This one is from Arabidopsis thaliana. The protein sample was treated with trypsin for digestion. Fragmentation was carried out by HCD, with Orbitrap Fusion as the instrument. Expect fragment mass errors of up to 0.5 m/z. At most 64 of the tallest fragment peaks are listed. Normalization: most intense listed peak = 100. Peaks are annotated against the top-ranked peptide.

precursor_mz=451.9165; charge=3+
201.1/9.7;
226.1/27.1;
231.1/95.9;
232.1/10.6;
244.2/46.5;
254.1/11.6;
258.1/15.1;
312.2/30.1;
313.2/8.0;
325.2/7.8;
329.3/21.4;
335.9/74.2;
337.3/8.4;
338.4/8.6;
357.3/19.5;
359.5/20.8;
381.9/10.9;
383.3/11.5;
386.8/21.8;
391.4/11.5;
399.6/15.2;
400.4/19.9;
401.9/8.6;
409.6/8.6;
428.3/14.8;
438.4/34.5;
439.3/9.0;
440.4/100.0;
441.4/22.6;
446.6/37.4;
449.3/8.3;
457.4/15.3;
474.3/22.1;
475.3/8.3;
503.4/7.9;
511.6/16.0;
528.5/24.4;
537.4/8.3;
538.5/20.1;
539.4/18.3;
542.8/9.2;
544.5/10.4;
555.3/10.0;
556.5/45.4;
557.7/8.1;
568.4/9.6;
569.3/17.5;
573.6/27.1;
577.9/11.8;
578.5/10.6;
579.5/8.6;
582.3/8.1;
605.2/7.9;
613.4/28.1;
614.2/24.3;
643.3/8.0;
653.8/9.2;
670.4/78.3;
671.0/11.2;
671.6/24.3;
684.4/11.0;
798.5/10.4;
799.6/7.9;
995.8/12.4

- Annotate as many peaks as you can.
  * 231.1 = y2
* 670.4 = y6
* 335.9 = y6^2
* 556.5 = b6
* 613.4 = y12^2
* 573.6 = y5
* 474.3 = y4
* 359.5 = y3
* 400.4 = b4
* 457.4 = b5
* 995.8 = b10
* 577.9 = y11^2
* 684.4 = b7
* 798.5 = y7
* 542.8 = y10^2
* 409.6 = y12^3
* 449.3 = y8^2
* 475.3 = y4 iso1

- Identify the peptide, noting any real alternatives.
  KAAEGVKPVDKPD
Estimated probability: 99%